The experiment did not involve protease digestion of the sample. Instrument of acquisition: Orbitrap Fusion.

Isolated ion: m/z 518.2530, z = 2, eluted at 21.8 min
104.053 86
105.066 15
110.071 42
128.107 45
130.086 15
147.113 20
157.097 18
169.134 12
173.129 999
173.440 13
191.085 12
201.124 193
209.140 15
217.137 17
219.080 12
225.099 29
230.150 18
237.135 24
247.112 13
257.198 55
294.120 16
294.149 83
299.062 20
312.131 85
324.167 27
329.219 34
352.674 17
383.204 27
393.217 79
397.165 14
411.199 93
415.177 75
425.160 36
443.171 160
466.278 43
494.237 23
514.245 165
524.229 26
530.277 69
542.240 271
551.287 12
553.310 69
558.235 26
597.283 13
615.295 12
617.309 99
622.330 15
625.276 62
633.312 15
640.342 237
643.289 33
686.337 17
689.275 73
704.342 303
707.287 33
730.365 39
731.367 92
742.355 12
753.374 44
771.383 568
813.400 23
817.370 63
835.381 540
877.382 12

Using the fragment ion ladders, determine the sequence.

At charge 2+, a precursor m/z of 518.2530 gives a neutral mass of 1034.491 Da.

y series, C-terminal residue first, counted from water plus a proton (19.018):
y1 147.113: +128.095 = K
y2 294.149: +147.036 = M(+15.99)
y3 393.217: +99.068 = V
y4 530.277: +137.060 = H
y5 617.309: +87.032 = S
y6 704.342: +87.033 = S
y7 835.381: +131.039 = M
MH+ minus the last y ion: 200.12 = a gap that fits L/I + S, or T + V (order open)

b series, read from the N-terminus, beginning at a proton (1.007):
b2 201.124: +200.117 = a gap that fits L/I + S, or T + V (order open)
b ion 643.289: +442.165 = an unresolved gap
b ion 742.355: +99.066 = V
From the last b ion to the whole peptide (MH+ - H2O): 275.13 = a gap that fits F + Q, or K + M(+15.99) (order open)

These singly charged ions give only part of the sequence: <200.117>MSSHVM(+15.99)K.

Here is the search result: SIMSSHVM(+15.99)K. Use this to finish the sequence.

200.117 = SI (calculated 200.116)
Calculated mass 1034.489 Da; observed 1034.491 Da.

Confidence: very high, 99%
Ion assignments: 104.053 is imm M | 110.071 is imm H | 130.086 is y1-NH3+ | 147.113 is y1+ | 173.129 is a2+ | 191.085 is internal MS-CO | 201.124 is b2+ | 209.140 is internal HV-CO | 219.080 is internal MS | 225.099 is internal SH | 230.150 is y2-CH4SO+ | 237.135 is internal HV | 247.112 is internal VM(+15.99) | 294.120 is internal SSH-H2O | 294.149 is y2+ | 312.131 is internal SSH | 324.167 is internal SHV | 329.219 is y3-CH4SO+ | 352.674 is y6++ | 393.217 is y3+ | 411.199 is internal SSHV | 443.171 is internal MSSH | 466.278 is y4-CH4SO+ | 530.277 is y4+ | 553.310 is y5-CH4SO+ | 615.295 is a6+ | 617.309 is y5+ | 625.276 is b6-H2O+ | 640.342 is y6-CH4SO+ | 643.289 is b6+ | 686.337 is y6-H2O+ | 704.342 is y6+ | 742.355 is b7+ | 771.383 is y7-CH4SO+ | 817.370 is y7-H2O+ | 835.381 is y7+